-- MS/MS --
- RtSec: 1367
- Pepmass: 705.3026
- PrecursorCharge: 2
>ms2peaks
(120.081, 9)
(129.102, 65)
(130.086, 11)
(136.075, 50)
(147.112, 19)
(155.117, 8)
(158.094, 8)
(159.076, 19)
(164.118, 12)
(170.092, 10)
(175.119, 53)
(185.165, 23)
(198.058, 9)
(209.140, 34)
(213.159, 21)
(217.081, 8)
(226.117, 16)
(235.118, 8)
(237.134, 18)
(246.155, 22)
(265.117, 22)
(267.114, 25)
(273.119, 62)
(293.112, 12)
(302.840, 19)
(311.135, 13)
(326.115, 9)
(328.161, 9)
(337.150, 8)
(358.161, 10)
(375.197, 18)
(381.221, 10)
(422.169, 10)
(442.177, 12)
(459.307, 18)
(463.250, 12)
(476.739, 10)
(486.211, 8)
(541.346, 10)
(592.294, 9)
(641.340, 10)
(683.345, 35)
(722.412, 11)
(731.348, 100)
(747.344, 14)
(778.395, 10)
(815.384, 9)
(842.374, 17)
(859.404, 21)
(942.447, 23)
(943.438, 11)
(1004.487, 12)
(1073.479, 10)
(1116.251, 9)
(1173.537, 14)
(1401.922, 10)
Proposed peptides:
#1 TGNMM(+15.99)QPQMAER (confidence 85%)
#2 TGNM(+15.99)MQPQMAER (confidence 15%)
Formula: C54H92N18O20S3 | Calculated mass: 1408.5897 Da | Matched intensity: 32% | Protein match: Valine--tRNA ligase (valS, B4F2M9) | Protein positions: 593-604 | Taxon: Proteus mirabilis | Neutral mass: 1408.591 Da | Order not fixed by the main ion series: T1-G2, M4-M5, P7-M9, A10-E11
Labelled peaks (first sequence): 175.119 (y1) | 375.197 (y3) | 731.348 (y6) | 859.404 (y7) | 159.076 (b2) | 273.119 (b3) | 158.094 (y1-NH3) | 842.374 (y7-NH3) | 942.447 (y8-CH4SO) | 1073.479 (y9-CH4SO)

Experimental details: Species in the dataset: Candida albicans and Proteus mirabilis HI4320. Conditions of this sample: strain: HI4320; medium: KBM cell culture medium; treatment: none (unconditioned medium); time: 5 h. Proteolysis was carried out with trypsin. Acquired on Q Exactive HF.